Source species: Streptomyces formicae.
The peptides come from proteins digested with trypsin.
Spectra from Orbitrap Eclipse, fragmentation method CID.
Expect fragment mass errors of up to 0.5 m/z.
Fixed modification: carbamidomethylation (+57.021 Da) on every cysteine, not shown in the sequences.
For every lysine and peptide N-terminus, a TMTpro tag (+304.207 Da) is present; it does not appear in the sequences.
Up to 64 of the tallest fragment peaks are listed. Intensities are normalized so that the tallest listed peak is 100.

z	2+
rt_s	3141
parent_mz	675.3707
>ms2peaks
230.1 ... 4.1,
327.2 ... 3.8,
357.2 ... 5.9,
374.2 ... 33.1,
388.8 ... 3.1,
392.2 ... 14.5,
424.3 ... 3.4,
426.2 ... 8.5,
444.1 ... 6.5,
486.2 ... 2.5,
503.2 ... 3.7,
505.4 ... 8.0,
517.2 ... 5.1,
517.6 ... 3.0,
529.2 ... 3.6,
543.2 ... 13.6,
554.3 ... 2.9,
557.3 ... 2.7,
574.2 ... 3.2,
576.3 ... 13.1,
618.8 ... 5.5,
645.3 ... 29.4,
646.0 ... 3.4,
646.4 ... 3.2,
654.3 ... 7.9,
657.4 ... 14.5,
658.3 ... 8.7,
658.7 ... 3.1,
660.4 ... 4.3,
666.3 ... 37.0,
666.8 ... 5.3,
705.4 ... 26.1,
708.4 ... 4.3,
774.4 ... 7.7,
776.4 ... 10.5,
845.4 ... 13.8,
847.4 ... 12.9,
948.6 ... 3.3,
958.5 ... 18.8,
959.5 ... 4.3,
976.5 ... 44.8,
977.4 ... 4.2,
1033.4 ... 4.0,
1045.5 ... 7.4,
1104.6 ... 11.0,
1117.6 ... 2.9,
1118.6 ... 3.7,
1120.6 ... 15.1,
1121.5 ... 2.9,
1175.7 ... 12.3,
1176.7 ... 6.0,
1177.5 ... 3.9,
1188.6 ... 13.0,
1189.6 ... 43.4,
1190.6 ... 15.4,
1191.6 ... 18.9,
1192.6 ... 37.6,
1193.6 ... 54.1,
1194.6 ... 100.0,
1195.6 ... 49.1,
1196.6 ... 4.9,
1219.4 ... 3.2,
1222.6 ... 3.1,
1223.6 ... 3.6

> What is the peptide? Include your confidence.
SLAEAAEGAAR 99%

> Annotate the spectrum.
976.5 b7, 666.3 parent-H2O²⁺, 374.2 y4, 645.3 y7, 705.4 b4, 958.5 y10, 392.2 b1, 845.4 y9, 576.3 b3, 847.4 b6, 1175.7 b10, 1104.6 b9, 776.4 b5, 505.4 b2, 774.4 y8, 1176.7 b10 M+1, 357.2 y4-NH3, 959.5 y10 M+1, 977.4 b7 M+1, 1033.4 b8, 503.2 y5, 948.6 a7, 574.2 y6, 557.3 y6-NH3, 486.2 y5-NH3

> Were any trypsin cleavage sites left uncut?
No missed sites.

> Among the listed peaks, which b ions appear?
b1, b2, b3, b4, b5, b6, b7, b8, b9 and b10.

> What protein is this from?
Enoyl-CoA hydratase (KY5_1887c, A0A291Q5Y6), residues 230 to 240.